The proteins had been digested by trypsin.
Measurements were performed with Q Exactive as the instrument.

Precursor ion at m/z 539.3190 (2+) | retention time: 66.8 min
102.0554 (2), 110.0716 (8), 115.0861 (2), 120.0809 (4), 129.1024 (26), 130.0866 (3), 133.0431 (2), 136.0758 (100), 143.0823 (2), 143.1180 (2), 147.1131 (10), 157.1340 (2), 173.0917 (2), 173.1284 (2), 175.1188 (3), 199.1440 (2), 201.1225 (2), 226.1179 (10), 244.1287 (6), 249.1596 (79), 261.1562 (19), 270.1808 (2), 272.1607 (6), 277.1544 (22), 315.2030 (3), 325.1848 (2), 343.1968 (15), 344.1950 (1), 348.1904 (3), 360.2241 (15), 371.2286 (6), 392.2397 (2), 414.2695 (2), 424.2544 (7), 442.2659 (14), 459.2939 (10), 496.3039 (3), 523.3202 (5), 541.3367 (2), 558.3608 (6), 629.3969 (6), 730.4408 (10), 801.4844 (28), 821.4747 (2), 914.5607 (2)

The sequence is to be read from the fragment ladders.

In neutral form, the 2+ precursor at m/z 539.3190 has a mass of 1076.623 Da.

y ladder as read from the C-terminus, with water plus a proton (19.018) as the base:
y1 147.1131: +128.0953 = K
y2 261.1562: +114.0431 = N
y3 360.2241: +99.0679 = V
y4 459.2939: +99.0698 = V
y5 558.3608: +99.0669 = V
y6 629.3969: +71.0361 = A
y7 730.4408: +101.0439 = T
y8 801.4844: +71.0436 = A
y9 914.5607: +113.0763 = L/I
Gap from the last y ion to MH+: 163.07 = Y

b-ion ladder, read starting at the N-terminus, from a single proton (1.007):
b2 277.1544: +276.1471 = possibly L/I + Y
b3 348.1904: +71.0360 = A

The matching sequence is YLATAVVVNK, which has a calculated mass of 1076.623 Da. Telling L from I takes more than these masses.

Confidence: 0.99
Labelled peaks: y1-H2O 129.1024 | y1-NH3 130.0866 | imm(Y) 136.0758 | y1 147.1131 | AT internal 173.0917 | VV internal 199.1440 | y2-NH3 244.1287 | a2 249.1596 | y2 261.1562 | AVV internal 270.1808 | TAV internal 272.1607 | b2 277.1544 | y6++ 315.2030 | y3-NH3 343.1968 | b3 348.1904 | y3 360.2241 | TAVV internal 371.2286 | y8-H2O++ 392.2397 | y4-NH3 442.2659 | y4 459.2939 | y5-NH3 541.3367 | y5 558.3608 | y6 629.3969 | y7 730.4408 | y8 801.4844 | y9 914.5607